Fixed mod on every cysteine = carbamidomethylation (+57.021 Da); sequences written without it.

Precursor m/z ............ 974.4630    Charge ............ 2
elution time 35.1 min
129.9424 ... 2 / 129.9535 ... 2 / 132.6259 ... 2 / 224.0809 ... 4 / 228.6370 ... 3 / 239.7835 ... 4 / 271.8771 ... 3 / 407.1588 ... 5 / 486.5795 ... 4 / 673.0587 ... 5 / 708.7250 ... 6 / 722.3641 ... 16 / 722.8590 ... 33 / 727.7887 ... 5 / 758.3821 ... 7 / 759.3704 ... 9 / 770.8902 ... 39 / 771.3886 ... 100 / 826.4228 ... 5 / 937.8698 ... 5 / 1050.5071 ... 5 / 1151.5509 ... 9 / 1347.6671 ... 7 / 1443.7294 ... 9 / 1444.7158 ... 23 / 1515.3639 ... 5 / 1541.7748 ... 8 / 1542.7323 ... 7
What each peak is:
m/z 771.3886: y13(2+)
m/z 722.8590: y12(2+)
m/z 1444.7158: y12
m/z 759.3704: y6
m/z 1151.5509: y9
m/z 1541.7748: y13
m/z 1347.6671: y11
m/z 826.4228: y14-H2O(2+)
m/z 407.1588: b3
Best match: YDQPPPVTYQPQ[Deamidated]QTER (speculative, 35%); alternatively YDQPPPVTYQPQQ[Deamidated]TER (speculative, 30%); alternatively YDQPPPVTYQ[Deamidated]PQQTER (speculative, 25%)
Localization is not certain.
From protein: Protein salvador homolog 1 (SAV1, Q9H4B6)
Location: 273-288
Organism: Homo sapiens

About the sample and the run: Species: Homo sapiens. The proteins underwent trypsin digestion. Which fragmentation method? HCD.